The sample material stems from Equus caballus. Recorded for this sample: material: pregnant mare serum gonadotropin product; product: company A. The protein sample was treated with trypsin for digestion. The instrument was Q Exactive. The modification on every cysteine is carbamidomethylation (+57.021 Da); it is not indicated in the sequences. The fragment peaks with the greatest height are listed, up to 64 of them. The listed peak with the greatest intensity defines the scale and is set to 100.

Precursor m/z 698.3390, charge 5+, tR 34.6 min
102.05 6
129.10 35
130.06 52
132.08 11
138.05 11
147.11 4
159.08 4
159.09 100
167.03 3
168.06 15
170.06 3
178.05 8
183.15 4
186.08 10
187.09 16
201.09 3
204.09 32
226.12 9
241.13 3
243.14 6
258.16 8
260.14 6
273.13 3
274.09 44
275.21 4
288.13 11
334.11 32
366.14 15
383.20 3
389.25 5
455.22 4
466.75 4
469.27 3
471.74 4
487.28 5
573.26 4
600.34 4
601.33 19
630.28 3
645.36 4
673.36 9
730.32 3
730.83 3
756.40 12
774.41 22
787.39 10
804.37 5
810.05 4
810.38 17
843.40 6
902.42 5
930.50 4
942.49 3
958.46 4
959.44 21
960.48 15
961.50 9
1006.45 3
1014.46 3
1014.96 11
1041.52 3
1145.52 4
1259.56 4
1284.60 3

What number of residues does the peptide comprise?
Length: 31 residues.

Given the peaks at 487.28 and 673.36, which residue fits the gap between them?
The spacing comes out at 186.08. That corresponds to tryptophan (W), residue mass 186.08.

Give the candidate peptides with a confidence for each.
KVGTTWTWVGTNKPLTEEAENWGDGEPN(deam)NKK, high / KVGTTWTWVGTNKPLTEEAENWGDGEPNN(deam)KK, very low

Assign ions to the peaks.
Imm-E at 102.05, y1-H2O at 129.10, y1 at 147.11, int. GT at 159.08, Imm-W at 159.09, int. EA at 201.09, int. NK at 243.14, int. TW-CO at 260.14, y2 at 275.21, int. TW at 288.13, y3 at 389.25, int. PN(deam)NK at 455.22, b5-H2O at 469.27, b8-H2O²⁺ at 471.74, b5 at 487.28, y10²⁺ at 573.26, y5 at 601.33, y11²⁺ at 630.28, b6 at 673.36, y13²⁺ at 730.32, y13²⁺ M+1 at 730.83, b7-H2O at 756.40, b7 at 774.41, y7 at 787.39, y22³⁺ at 810.38, y23³⁺ at 843.40, y8 at 902.42, y9 at 959.44, b8 at 960.48, y18-NH3²⁺ at 1006.45, y18²⁺ at 1014.96, y10 at 1145.52, y11 at 1259.56